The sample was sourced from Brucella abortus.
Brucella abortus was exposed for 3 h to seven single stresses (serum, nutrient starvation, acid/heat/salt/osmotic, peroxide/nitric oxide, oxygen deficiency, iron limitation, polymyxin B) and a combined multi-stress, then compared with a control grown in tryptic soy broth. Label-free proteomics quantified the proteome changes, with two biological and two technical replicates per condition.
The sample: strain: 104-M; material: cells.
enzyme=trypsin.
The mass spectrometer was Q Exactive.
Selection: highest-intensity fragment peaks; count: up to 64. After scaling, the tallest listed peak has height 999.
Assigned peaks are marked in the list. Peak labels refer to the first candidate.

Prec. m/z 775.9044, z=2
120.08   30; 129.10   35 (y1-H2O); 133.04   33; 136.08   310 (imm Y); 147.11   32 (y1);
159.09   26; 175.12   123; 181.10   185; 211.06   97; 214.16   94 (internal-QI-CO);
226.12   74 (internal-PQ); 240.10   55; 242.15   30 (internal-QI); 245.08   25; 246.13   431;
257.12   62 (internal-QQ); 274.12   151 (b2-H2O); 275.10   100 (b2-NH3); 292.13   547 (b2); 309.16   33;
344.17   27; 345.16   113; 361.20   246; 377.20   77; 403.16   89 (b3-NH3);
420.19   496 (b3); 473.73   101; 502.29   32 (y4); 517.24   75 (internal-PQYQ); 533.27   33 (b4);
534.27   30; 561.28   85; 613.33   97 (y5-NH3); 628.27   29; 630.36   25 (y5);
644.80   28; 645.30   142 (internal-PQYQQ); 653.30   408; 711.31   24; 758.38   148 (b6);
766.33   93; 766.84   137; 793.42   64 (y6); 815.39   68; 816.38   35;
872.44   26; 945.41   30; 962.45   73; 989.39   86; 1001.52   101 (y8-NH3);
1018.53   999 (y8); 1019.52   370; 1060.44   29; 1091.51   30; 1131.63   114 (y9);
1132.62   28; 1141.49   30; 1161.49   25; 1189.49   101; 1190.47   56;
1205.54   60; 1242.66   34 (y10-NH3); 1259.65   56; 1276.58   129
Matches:
1) YQQIPQYQQINK - 0.99
Error: +3.5 ppm | Share of listed intensity explained: 51% | Bond coverage: 7 of 11 | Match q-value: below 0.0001 | Measured neutral mass: 1549.794 Da